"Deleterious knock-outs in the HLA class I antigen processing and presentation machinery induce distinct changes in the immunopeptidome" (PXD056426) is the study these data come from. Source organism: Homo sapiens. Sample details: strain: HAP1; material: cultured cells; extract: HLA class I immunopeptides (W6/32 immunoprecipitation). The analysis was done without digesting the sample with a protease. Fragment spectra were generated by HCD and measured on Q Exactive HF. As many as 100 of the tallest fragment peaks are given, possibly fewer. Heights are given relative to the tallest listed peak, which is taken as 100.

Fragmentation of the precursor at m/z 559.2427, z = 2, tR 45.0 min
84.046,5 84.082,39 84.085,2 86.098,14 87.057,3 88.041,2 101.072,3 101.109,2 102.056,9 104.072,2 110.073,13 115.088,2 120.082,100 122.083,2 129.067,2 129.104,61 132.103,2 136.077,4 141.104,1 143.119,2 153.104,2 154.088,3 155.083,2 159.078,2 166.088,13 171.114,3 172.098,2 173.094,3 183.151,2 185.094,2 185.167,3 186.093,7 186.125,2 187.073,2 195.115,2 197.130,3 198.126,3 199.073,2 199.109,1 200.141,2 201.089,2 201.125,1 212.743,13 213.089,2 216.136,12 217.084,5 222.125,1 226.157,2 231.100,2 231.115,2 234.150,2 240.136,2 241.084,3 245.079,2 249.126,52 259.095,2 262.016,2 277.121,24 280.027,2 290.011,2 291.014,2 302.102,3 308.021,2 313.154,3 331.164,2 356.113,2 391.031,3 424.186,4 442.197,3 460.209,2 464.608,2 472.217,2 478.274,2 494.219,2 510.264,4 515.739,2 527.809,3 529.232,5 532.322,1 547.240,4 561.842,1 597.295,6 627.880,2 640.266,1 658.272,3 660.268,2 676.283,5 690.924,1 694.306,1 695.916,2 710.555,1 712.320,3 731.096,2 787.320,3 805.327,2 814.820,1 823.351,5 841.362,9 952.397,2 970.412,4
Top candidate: FEEDSKSEF (99%)
Chemical formula: C49H68N10O20; Calculated mass: 1116.4611 Da; Explained intensity: 50%; Backbone bonds with an ion: 7 of 8; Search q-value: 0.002; Protein's organism: Homo sapiens; Precursor neutral mass: 1116.471 Da; Order not fixed by the main ion series: K6-S7
Matched peaks: 120.082: imm(F) | 249.126: a(2) | 84.082: imm(K-NH3) | 277.121: b(2) | 166.088: y(1) | 841.362: y(7) | 102.056: imm(E) | 597.295: y(5) | 84.046: imm(E-H2O) | 823.351: b(7) | 510.264: y(4) | 970.412: y(8) | 712.320: y(6) | 313.154: internal DSK-H2O | 88.041: imm(D) | 952.397: b(8) | 460.209: internal EDSK | 331.164: internal DSK | 101.109: imm(K) | 694.306: y(6)-H2O